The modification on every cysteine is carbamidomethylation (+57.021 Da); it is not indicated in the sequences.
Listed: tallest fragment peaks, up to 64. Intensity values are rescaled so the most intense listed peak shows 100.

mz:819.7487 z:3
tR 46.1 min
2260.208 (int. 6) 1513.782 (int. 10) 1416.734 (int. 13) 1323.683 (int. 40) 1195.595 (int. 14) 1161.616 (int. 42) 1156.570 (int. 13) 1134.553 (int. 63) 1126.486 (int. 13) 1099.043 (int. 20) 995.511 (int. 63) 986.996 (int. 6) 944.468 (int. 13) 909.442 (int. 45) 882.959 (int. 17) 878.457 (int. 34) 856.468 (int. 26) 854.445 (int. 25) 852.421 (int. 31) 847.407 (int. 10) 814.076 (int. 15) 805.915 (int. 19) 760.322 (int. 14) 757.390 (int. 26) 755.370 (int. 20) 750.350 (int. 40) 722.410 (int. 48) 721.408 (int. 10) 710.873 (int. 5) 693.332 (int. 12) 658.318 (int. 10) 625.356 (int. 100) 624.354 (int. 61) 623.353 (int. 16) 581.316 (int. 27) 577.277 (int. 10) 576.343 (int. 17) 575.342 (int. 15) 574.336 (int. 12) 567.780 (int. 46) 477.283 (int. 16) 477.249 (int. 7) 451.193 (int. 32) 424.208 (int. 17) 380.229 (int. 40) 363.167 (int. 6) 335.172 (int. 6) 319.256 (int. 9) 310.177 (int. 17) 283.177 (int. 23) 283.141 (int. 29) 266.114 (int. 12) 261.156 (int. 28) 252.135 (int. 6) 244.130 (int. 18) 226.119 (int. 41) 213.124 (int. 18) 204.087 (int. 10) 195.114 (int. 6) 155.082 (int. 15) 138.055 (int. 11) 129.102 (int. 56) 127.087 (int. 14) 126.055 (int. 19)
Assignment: (-17.03)-QGGNKPQGPPPPGKPQGPPPQGDNK
Match confidence: 99%
Close rivals: none
Modified residues: cyclisation to pyroglutamate on the N-terminus | Error: +1.9 ppm | Source protein: Basic salivary proline-rich protein 2 (PRB2, P02812) | Measured neutral mass: 2456.224 Da | Stretches of unproven order: Q1-K5, P12-G13, P20-D23, N24-K25
Peaks accounted for: 127.09: internal GP-CO, 129.10: y1-H2O, 155.08: internal GP, 195.11: internal PP, 226.12: internal PQ, 244.13: y2-NH3, 252.14: internal GPP, 261.16: y2, 283.14: b6^2, 283.18: internal PGK, 380.23: internal PPGK, 424.21: b9^2, 451.19: b5-NH3, 477.25: internal PQGPP, 477.28: internal PPPGK, 567.78: y11^2, 574.34: internal PPPPGK, 658.32: y6, 693.33: b7, 710.87: b15^2, 750.35: b8, 755.37: y7, 757.39: y15^2, 805.92: y16^2, 814.08: parent-NH3^3, 847.41: b9, 852.42: y8, 854.45: y17^2, 882.96: y18^2, 909.44: y9, 944.47: b10, 987.00: y20-NH3^2, 995.51: y20^2, 1099.04: b23^2, 1134.55: y11, 1195.60: b13, 1323.68: b14, 1416.73: y14, 1513.78: y15

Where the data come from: Taxonomy: Homo sapiens. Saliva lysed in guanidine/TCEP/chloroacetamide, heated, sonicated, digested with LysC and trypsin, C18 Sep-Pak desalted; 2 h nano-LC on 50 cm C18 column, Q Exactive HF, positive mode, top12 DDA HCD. Recorded for this sample: material: stimulated saliva; extract: LysC and trypsin digest; method: nano-LC C18 reversed phase, Q Exactive HF, top12 DDA HCD. The fragmentation method was HCD.